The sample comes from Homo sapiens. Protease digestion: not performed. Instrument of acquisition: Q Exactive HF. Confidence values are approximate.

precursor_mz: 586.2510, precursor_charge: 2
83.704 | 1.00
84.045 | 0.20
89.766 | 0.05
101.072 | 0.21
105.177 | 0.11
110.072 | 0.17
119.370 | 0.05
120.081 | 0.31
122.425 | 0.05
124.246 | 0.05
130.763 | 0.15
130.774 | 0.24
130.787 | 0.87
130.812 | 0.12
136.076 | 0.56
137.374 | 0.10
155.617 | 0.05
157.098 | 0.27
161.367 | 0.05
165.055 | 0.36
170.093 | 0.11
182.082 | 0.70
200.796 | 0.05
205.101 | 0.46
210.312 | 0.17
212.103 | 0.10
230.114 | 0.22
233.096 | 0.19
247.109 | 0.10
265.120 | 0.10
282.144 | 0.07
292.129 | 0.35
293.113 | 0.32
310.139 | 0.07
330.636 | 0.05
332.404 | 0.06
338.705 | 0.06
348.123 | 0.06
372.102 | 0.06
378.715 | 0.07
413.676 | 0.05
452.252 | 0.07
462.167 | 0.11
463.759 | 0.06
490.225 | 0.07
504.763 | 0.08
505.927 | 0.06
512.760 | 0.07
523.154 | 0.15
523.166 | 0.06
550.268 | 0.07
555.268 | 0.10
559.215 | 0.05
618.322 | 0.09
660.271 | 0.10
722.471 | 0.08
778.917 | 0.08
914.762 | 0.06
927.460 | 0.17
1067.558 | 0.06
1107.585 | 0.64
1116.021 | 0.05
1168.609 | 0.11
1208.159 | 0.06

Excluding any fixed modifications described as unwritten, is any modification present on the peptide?
No, nothing to report.

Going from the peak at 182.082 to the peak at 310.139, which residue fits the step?
The distance between the peaks is 128.057, which fits the residue mass of glutamine (Q), 128.059.

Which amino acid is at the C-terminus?
Y, tyrosine.

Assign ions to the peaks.
182.08 y1+ +Y
310.14 y2+ +Q
233.10 b2+ +TM
348.12 b3+ +D
462.17 b4+ +N
559.22 b5+ +P
660.27 b6+ +T
292.13 y2-H2O+
293.11 y2-NH3+
205.10 a2+
84.05 Imm-Q-NH3
101.07 Imm-Q
136.08 Imm-Y

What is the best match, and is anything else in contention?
{"TMDNPTTTQY": "confident, 99%"}

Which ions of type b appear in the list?
b2, b3, b4, b5 and b6.